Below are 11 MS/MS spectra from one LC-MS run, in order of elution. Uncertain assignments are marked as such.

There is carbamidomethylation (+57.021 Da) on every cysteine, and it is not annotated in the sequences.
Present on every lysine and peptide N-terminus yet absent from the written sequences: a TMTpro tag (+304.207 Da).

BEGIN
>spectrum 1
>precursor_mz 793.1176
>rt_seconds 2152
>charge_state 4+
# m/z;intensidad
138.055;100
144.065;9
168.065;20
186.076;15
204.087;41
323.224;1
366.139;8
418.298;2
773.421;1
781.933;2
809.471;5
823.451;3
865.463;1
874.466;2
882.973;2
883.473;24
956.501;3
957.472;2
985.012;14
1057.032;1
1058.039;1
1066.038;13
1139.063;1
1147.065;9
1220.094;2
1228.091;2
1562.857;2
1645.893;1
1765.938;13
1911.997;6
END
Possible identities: {"LYLDHNN[Glycan:HexNAc4Hex4Fuc1]LTR": "90%"}
Chemical formula: C125[13C]7H214N22[15N]2O64; Precursor error: +0.3 ppm; Bond coverage: 2 of 9; Protein match: Fibromodulin (FMOD, Q06828); Position in protein: 160-169; Species: Homo sapiens
Matched peaks:
138.055: oxonium HexNAc fragment
144.065: oxonium HexNAc fragment
168.065: oxonium HexNAc-2H2O
186.076: oxonium HexNAc-H2O
204.087: oxonium HexNAc
366.139: oxonium HexHexNAc
418.298: b1
781.933: Y0 2+
809.471: b4
883.473: Y1 2+
956.501: Y1+Fuc 2+
985.012: Y2 2+
1058.039: Y2+Fuc 2+
1066.038: Y3 2+
1147.065: Y4 2+
1228.091: Y5 2+
1562.857: Y0
1765.938: Y1
1911.997: Y1+Fuc

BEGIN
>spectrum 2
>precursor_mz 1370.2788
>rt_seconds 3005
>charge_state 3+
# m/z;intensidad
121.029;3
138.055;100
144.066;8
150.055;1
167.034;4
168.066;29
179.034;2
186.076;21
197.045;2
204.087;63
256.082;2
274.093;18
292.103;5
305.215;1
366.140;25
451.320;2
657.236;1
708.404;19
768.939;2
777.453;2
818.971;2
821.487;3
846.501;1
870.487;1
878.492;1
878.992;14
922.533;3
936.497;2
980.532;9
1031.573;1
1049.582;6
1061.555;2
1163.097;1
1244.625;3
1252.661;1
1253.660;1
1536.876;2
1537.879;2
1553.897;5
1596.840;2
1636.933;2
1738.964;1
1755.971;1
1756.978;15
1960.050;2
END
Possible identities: {"GGNVTLPCK plus an N-glycan near 2555 Da; its composition is open": "90%"}
Matched peaks:
138.055: oxonium HexNAc fragment
144.066: oxonium HexNAc fragment
168.066: oxonium HexNAc-2H2O
186.076: oxonium HexNAc-H2O
204.087: oxonium HexNAc
274.093: oxonium NeuAc-H2O
292.103: oxonium NeuAc
305.215: intact tag
366.140: oxonium HexHexNAc
451.320: y1
657.236: oxonium HexHexNAcNeuAc
708.404: y3
777.453: Y0 2+
821.487: y4
846.501: b6
878.992: Y1 2+
922.533: y5
980.532: Y2 2+
1061.555: Y3 2+
1553.897: Y0
1756.978: Y1
1960.050: Y2

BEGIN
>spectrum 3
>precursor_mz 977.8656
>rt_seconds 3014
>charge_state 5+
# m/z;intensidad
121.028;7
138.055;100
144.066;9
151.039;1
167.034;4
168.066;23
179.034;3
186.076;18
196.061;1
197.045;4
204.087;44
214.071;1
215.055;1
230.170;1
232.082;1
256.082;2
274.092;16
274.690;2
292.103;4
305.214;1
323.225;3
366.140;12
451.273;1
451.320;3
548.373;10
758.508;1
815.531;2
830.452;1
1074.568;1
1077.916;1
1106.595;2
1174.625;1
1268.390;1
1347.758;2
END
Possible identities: {"LHINHNNLTESVGPLPK plus an N-glycan near 2394 Da; its composition is open": "90%"}
Matched peaks:
138.055: oxonium HexNAc fragment
144.066: oxonium HexNAc fragment
168.066: oxonium HexNAc-2H2O
186.076: oxonium HexNAc-H2O
204.087: oxonium HexNAc
274.690: y2 2+
305.214: intact tag
366.140: oxonium HexHexNAc
451.273: b5-H2O 2+
451.320: y1
548.373: y2
758.508: y4
815.531: y5
1074.568: Y4 3+
1347.758: Y1 2+

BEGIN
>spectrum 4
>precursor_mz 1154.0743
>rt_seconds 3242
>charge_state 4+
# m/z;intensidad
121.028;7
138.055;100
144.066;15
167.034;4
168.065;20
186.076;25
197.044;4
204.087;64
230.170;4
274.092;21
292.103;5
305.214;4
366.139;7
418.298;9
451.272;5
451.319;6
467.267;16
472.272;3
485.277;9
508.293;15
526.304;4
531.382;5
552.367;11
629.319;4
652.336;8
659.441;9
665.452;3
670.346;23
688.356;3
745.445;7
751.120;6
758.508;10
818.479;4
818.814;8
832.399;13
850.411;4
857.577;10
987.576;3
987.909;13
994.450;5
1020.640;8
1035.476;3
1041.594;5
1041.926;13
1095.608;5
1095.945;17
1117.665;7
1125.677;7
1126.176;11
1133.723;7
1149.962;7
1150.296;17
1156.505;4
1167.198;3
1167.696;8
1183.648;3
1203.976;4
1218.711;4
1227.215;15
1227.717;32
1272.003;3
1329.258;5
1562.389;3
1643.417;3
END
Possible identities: {"LLQVVYLHSNNITK, glycosylated (about 2362 Da of glycan, composition uncertain), taking the precursor as the M+1 isotope peak": "90%"}
Matched peaks:
138.055: oxonium HexNAc fragment
144.066: oxonium HexNAc fragment
168.065: oxonium HexNAc-2H2O
186.076: oxonium HexNAc-H2O
204.087: oxonium HexNAc
305.214: intact tag
366.139: oxonium HexHexNAc
418.298: b1
451.319: y1
531.382: b2
552.367: y2
659.441: b3
665.452: y3
758.508: b4
818.479: Y1 3+
818.814: Y1 3+ 13C
857.577: b5
1020.640: b6
1125.677: Y0 2+
1126.176: Y0 2+ 13C
1133.723: b7
1227.215: Y1 2+
1227.717: Y1 2+ 13C

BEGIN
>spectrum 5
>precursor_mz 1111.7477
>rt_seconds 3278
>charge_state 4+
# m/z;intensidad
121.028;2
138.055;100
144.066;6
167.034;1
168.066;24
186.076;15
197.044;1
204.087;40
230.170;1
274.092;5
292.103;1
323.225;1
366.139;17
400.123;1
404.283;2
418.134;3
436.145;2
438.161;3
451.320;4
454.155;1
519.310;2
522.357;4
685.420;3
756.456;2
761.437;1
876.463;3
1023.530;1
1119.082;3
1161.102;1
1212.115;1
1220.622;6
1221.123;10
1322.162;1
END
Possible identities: {"VDLEDFENNTAYAK, glycosylated (about 2206 Da of glycan, composition uncertain), taking the precursor as the M+1 isotope peak": "90%"}
Matched peaks:
138.055: oxonium HexNAc fragment
144.066: oxonium HexNAc fragment
168.066: oxonium HexNAc-2H2O
186.076: oxonium HexNAc-H2O
204.087: oxonium HexNAc
274.092: oxonium NeuAc-H2O
292.103: oxonium NeuAc
366.139: oxonium HexHexNAc
404.283: b1
451.320: y1
519.310: b2
522.357: y2
685.420: y3
756.456: y4
761.437: b4
876.463: b5
1023.530: b6
1119.082: Y0 2+
1220.622: Y1 2+
1221.123: Y1 2+ 13C
1322.162: Y2 2+

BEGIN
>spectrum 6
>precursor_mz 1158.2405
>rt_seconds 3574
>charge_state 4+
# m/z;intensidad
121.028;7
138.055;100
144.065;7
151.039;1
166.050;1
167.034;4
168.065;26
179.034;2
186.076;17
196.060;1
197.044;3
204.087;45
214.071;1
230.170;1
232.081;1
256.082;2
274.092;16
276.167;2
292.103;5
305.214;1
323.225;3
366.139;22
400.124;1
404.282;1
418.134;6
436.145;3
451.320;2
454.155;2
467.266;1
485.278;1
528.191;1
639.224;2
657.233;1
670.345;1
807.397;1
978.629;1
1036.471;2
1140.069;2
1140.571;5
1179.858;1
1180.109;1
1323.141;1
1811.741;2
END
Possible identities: none found

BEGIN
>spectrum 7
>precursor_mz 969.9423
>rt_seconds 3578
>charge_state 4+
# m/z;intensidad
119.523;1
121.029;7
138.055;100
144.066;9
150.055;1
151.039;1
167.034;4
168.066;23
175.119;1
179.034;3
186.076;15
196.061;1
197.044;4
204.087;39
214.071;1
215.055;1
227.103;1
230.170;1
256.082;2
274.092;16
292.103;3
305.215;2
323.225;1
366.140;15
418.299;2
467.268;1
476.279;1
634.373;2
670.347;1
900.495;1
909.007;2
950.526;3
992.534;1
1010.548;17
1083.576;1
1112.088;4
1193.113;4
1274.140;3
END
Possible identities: {"ITDIEN[Glycan:HexNAc4Hex5Fuc1NeuAc1]GSLANIPR": "90%"}
Chemical formula: C151[13C]7H263N25[15N]2O83; Precursor error: +0.9 ppm; Bond coverage: 3 of 13; Protein match: Asporin (ASPN, Q9BXN1); Position in protein: 277-290; Species: Homo sapiens
Matched peaks:
138.055: oxonium HexNAc fragment
144.066: oxonium HexNAc fragment
168.066: oxonium HexNAc-2H2O
175.119: y1
186.076: oxonium HexNAc-H2O
204.087: oxonium HexNAc
274.092: oxonium NeuAc-H2O
292.103: oxonium NeuAc
305.215: intact tag
366.140: oxonium HexHexNAc
418.299: b1
634.373: b3
909.007: Y0 2+
1010.548: Y1 2+
1083.576: Y1+Fuc 2+
1112.088: Y2 2+
1193.113: Y3 2+
1274.140: Y4 2+

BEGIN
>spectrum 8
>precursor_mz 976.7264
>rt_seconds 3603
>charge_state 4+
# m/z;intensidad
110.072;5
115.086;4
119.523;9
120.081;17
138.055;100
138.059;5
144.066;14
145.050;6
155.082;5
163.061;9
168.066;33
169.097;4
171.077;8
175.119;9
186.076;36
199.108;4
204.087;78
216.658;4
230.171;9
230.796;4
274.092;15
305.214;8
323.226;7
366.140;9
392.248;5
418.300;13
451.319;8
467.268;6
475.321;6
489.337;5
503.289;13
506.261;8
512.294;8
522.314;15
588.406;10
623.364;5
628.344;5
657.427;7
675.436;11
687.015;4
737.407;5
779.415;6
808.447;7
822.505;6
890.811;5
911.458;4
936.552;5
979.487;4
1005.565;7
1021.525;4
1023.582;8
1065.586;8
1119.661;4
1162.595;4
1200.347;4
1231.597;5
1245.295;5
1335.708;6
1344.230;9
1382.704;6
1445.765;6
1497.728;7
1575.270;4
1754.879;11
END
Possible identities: {"LGLSFNSISAVDNGSLANTPHLR with an N-glycan of about 1216 Da, composition not settled": "90%"}
Matched peaks:
110.072: Imm-H
120.081: Imm-F
138.055: oxonium HexNAc fragment
144.066: oxonium HexNAc fragment
168.066: oxonium HexNAc-2H2O
175.119: y1
186.076: oxonium HexNAc-H2O
199.108: TP internal
204.087: oxonium HexNAc
305.214: intact tag
366.140: oxonium HexHexNAc
418.300: b1
475.321: b2
522.314: y4
588.406: b3
623.364: y5
657.427: b4-H2O
675.436: b4
737.407: y6
808.447: y7
822.505: b5
936.552: b6
1005.565: b7-H2O
1023.582: b7
1065.586: y10
1162.595: y11-NH3
1344.230: Y0 2+
1445.765: Y1 2+

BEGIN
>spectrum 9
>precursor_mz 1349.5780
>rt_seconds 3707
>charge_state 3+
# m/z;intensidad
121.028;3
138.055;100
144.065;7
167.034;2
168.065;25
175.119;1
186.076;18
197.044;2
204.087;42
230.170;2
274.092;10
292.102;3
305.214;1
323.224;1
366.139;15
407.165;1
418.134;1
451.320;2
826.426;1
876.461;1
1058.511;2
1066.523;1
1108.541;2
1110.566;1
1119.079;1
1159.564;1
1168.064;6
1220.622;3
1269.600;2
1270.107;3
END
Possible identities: unassigned

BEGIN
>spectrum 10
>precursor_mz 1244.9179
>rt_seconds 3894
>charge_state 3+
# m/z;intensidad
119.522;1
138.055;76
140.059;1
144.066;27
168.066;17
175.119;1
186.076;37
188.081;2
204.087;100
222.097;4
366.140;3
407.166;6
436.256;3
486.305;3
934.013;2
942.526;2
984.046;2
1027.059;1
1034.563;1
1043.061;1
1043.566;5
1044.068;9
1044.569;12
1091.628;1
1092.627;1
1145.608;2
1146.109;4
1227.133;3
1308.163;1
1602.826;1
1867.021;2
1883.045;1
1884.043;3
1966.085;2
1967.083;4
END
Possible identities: not identified

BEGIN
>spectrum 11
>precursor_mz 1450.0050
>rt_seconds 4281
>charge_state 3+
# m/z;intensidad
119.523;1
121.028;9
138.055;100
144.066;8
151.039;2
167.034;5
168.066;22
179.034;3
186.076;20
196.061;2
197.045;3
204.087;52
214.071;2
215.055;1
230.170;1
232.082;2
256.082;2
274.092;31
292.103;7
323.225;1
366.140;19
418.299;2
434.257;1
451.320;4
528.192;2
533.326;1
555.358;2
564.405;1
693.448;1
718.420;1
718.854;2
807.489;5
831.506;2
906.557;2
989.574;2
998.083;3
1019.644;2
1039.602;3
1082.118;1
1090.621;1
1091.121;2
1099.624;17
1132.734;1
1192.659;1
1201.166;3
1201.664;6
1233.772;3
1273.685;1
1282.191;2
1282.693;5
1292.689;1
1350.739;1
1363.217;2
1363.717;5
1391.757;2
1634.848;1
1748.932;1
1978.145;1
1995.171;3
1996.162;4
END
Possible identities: {"EVNDTLLVNELK with an N-glycan of about 2353 Da, composition not settled": "90%"}
Matched peaks:
138.055: oxonium HexNAc fragment
144.066: oxonium HexNAc fragment
168.066: oxonium HexNAc-2H2O
186.076: oxonium HexNAc-H2O
204.087: oxonium HexNAc
366.140: oxonium HexHexNAc
434.257: b1
451.320: y1
528.192: oxonium Hex2HexNAc
533.326: b2
564.405: y2
693.448: y3
807.489: y4
906.557: y5
998.083: Y0 2+
1019.644: y6
1099.624: Y1 2+
1132.734: y7
1201.166: Y2 2+
1201.664: Y2 2+ 13C
1233.772: y8
1282.191: Y3 2+
1282.693: Y3 2+ 13C
1363.217: Y4 2+
1363.717: Y4 2+ 13C
1995.171: Y0
1996.162: Y0 13C

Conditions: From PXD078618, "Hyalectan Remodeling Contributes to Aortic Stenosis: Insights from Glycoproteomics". The material is from Homo sapiens. Proteolytic enzyme: trypsin. Acquisition: HCD on Orbitrap Ascend.